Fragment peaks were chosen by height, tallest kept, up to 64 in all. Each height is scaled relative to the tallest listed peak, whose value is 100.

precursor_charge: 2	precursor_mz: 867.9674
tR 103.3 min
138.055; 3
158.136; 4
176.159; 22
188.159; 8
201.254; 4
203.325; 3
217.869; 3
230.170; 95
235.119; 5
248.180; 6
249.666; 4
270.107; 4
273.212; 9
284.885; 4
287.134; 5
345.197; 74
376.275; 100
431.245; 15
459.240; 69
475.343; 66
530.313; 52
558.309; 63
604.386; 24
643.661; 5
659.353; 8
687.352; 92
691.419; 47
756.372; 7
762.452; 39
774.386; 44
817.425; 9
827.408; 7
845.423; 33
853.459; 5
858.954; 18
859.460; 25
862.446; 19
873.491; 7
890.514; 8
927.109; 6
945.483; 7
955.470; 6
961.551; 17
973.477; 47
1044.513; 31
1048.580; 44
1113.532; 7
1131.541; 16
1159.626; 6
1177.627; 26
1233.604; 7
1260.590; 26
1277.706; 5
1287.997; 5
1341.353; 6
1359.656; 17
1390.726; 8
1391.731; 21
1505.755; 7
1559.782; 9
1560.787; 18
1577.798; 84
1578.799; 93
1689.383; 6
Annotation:
376.275	y1
475.343	y2
604.386	y3
691.419	y4
762.452	y5
890.514	y6
961.551	y7
1048.580	y8
1177.627	y9
1390.726	y11
345.197	b1
459.240	b2
558.309	b3
687.352	b4
774.386	b5
845.423	b6
973.477	b7
1044.513	b8
1131.541	b9
1260.590	b10
1359.656	b11
873.491	y6-NH3
1159.626	y9-H2O
756.372	b5-H2O
827.408	b6-H2O
955.470	b7-H2O
1113.532	b9-H2O
431.245	a2
530.313	a3
659.353	a4
817.425	a6
945.483	a7
858.954	precursor-H2O++
859.460	precursor-NH3++
287.134	SAQ internal
230.170	cleaved tag
Shortlist:
- [+229.1629]-DNVESAQASEVK[+229.1629] [very strong]
Modifications: a TMT 6/10/11-plex tag on the N-terminus and a TMT 6/10/11-plex tag on K12
Calculated mass: 1733.9201 Da
Precursor error: +0.1 ppm
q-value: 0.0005
Protein: Cadherin-17 (CDH17, Q12864)
Residues: 817-828
Measured neutral mass: 1733.920 Da
Order not shown by the fragments: none

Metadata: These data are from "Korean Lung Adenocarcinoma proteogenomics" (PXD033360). The sample comes from Homo sapiens. Sample conditions: material: lung tissue; clinical group: never-smoker lung adenocarcinoma without EGFR or ALK alteration; extract: tryptic peptides, high-pH reversed-phase fraction, global proteome; fraction: 10. Enzyme: trypsin. The peptide ions were fragmented by HCD; the mass spectrometer was Q Exactive.